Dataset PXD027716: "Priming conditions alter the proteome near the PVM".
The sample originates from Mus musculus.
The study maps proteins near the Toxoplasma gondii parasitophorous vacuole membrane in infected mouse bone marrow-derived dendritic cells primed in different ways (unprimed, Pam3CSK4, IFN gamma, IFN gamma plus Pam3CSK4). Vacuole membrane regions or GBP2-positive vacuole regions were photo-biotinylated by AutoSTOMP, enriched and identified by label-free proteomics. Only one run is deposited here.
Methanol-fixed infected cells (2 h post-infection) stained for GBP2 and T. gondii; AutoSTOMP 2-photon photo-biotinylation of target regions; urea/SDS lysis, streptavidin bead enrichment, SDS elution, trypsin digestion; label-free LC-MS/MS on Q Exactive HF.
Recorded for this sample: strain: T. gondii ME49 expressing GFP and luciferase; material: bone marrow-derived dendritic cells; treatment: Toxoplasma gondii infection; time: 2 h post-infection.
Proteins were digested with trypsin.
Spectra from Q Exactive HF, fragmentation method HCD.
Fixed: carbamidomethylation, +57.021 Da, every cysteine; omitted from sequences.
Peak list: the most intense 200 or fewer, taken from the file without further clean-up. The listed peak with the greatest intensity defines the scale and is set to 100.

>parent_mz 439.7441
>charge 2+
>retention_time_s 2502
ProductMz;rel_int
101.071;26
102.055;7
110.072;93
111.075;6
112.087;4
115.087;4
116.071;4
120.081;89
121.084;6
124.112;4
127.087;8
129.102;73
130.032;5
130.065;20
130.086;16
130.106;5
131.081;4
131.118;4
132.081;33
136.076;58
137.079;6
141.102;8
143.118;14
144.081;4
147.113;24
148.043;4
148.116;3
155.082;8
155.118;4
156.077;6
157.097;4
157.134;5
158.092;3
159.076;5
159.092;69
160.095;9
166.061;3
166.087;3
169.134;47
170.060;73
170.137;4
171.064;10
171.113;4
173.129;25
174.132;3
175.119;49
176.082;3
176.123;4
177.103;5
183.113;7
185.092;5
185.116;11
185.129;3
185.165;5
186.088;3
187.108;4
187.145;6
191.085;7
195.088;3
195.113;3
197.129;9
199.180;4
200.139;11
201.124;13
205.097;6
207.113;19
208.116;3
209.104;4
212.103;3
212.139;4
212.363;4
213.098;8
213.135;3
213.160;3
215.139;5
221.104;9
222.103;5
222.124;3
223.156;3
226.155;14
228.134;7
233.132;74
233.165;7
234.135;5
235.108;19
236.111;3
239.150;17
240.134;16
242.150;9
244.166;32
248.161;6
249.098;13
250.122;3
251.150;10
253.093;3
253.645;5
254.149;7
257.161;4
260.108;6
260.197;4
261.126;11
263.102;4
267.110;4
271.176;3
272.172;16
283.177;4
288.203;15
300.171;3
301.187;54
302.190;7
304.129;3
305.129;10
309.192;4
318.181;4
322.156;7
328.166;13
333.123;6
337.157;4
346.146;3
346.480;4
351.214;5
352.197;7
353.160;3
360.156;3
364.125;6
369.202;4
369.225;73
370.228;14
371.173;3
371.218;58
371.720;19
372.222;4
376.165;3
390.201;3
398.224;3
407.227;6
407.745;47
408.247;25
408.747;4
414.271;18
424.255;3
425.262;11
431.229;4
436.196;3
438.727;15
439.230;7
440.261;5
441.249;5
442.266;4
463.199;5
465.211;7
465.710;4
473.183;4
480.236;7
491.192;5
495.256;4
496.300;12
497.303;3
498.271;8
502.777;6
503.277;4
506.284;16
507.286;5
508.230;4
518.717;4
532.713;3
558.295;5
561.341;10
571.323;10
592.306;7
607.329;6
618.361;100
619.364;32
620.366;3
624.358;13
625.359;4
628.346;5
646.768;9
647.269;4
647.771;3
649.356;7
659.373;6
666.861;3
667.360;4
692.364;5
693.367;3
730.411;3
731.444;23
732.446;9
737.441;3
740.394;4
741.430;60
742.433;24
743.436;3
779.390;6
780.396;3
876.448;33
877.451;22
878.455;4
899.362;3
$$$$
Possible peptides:
1. M(+15.99)LGFLGPK, probability 0.99
Chemical formula: C41H67N9O10S | Calculated monoisotopic mass: 877.4732 Da | Error: +0.6 ppm | Intensity explained: 30% | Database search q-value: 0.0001 | Neutral mass: 877.474 Da | Order not shown by the fragments: none
Annotated peaks: 120.081 immonium F, 121.084 immonium F iso1, 129.102 y1-H2O, 130.086 y1-NH3, 147.113 y1, 148.116 y1 iso1, 197.129 b2-CH4SO, 226.155 y2-H2O, 233.132 a2, 234.135 a2 iso1, 244.166 y2, 254.149 b3-CH4SO, 261.126 b2, 283.177 y3-H2O, 301.187 y3, 302.190 y3 iso1, 318.181 internal-LGF, 407.745 p-CH4SO++, 408.247 p-CH4SO++ iso1, 408.747 p-CH4SO++ iso2, 414.271 y4, 431.229 p-NH3++, 561.341 y5, 571.323 b6-CH4SO, 618.361 y6, 619.364 y6 iso1, 620.366 y6 iso2, 731.444 y7, 732.446 y7 iso1
Further peaks fit a co-eluting peptide: WYASLQKPSWHPPR [z=4] - 175.119 y1, 272.172 y2, 369.225 y3, 506.284 y4, 692.364 y5, 779.390 y6, 876.448 y7, 877.451 b7